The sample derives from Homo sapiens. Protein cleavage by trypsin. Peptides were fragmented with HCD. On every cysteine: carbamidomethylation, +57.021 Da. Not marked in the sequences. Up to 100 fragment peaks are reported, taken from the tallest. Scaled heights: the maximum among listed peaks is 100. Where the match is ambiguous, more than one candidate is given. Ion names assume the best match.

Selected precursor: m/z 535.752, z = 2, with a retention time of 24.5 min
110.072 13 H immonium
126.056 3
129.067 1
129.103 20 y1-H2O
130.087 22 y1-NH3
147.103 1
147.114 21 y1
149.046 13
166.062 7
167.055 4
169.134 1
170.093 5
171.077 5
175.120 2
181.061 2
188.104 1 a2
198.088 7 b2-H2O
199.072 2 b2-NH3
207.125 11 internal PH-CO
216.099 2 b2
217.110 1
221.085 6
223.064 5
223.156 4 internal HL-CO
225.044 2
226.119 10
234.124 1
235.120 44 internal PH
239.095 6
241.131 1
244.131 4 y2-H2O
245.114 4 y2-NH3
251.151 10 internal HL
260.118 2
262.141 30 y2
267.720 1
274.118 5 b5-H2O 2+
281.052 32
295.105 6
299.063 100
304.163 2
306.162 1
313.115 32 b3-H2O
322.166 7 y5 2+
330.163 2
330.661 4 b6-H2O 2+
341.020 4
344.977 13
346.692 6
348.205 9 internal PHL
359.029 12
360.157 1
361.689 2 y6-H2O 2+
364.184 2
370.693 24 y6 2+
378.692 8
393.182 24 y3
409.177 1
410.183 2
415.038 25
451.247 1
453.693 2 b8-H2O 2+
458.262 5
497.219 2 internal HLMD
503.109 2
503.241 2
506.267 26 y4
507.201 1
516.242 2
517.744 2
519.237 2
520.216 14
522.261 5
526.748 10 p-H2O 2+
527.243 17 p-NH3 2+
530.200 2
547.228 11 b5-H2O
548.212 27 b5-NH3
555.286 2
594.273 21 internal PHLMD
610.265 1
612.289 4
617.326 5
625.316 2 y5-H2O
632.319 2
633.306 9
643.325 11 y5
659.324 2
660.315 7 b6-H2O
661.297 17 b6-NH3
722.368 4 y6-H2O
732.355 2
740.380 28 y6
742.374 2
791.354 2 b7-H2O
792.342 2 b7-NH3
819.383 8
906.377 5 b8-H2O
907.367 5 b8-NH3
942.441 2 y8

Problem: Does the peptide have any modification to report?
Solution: No, none to report.

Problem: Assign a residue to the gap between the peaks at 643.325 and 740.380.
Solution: Here the gap is 97.055, a match for proline (P) with its residue mass of 97.053.

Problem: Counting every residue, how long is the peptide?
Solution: Residue count: 9.

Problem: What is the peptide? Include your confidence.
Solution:
#1 QSDPHLMDK (prob. 99%)

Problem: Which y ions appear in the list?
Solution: y1, y2, y3, y4, y5, y6 and y8.